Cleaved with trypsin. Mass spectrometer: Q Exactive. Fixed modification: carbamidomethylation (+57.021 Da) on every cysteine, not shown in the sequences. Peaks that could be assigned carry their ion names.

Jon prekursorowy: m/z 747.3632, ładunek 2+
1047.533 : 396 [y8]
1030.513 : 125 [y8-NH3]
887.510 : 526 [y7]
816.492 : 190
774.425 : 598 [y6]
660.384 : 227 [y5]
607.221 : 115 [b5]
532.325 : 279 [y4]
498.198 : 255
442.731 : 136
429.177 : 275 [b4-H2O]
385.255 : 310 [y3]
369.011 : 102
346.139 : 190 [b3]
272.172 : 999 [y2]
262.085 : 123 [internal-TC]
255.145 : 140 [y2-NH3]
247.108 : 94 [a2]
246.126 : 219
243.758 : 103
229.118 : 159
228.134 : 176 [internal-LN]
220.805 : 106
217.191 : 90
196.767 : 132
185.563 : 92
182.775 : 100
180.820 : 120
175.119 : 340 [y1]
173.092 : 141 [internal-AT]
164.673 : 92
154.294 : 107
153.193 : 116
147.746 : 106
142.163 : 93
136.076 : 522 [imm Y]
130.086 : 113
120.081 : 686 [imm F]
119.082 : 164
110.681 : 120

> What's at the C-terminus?
Arginine, i.e. R.

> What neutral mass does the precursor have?
1492.712 Da, calculated as (m/z − 1.00728) × 2.

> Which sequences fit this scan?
{"(-17.03)-QYATCLNQFLPR": 0.99}